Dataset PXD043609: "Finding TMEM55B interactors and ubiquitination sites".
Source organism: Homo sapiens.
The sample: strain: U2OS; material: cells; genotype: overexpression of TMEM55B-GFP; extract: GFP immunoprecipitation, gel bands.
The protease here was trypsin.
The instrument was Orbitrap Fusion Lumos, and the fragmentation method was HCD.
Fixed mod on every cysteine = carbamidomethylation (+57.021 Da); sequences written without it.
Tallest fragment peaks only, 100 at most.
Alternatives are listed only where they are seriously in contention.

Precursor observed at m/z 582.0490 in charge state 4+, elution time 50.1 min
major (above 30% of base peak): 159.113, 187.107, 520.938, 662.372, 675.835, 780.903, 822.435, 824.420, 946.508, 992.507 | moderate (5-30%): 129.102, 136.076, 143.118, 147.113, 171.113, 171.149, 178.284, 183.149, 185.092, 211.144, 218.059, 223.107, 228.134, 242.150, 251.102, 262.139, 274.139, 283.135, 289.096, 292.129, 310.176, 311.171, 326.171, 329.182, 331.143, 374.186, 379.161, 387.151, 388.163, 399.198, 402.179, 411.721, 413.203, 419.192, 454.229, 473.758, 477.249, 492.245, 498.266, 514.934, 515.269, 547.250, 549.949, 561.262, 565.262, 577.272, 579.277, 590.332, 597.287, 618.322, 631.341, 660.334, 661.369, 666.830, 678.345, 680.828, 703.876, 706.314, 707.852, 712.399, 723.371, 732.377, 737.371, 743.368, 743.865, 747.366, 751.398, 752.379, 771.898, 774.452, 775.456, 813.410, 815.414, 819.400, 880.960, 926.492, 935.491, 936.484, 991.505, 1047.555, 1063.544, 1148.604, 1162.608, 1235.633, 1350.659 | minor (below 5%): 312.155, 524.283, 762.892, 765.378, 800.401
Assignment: SVSYQLSPLDSTTPHTLVHDK
Confidence: firm, 99%
Modifications: none
Calculated monoisotopic mass: 2324.1648 Da
Cleavages seen: 16 of 20
Protein match: Protein phosphatase 1 regulatory subunit 16A (PPP1R16A, Q96I34)
Residues: 431-451
Taxon: Homo sapiens
Assigned peaks: 147.113 [y1+], 262.139 [y2+], 399.198 [y3+], 498.266 [y4+], 712.399 [y6+], 946.508 [y8+], 473.758 [y8++], 1047.555 [y9+], 524.283 [y9++], 1148.604 [y10+], 1235.633 [y11+], 618.322 [y11++], 1350.659 [y12+], 675.835 [y12++], 732.377 [y13++], 780.903 [y14++], 520.938 [y14+++], 824.420 [y15++], 549.949 [y15+++], 880.960 [y16++], 187.107 [b2+], 274.139 [b3+], 565.262 [b5+], 678.345 [b6+], 765.378 [b7+], 129.102 [y1-H2O+], 666.830 [y12-H2O++], 723.371 [y13-H2O++], 771.898 [y14-H2O++], 815.414 [y15-H2O++], 936.484 [y17-NH3++], 419.192 [b4-H2O+], 547.250 [b5-H2O+], 660.334 [b6-H2O+], 747.366 [b7-H2O+], 159.113 [a2+], 183.149 [int. PL-CO], 185.092 [int. SP], 211.144 [int. PL], 223.107 [int. SY-CO], 242.150 [int. QL], 251.102 [int. SY], 292.129 [int. YQ], 311.171 [int. QLS-H2O], 326.171 [int. PLD], 329.182 [int. QLS], 379.161 [int. SYQ], 413.203 [int. SPLD], 492.245 [int. SYQL], 136.076 [Y immonium]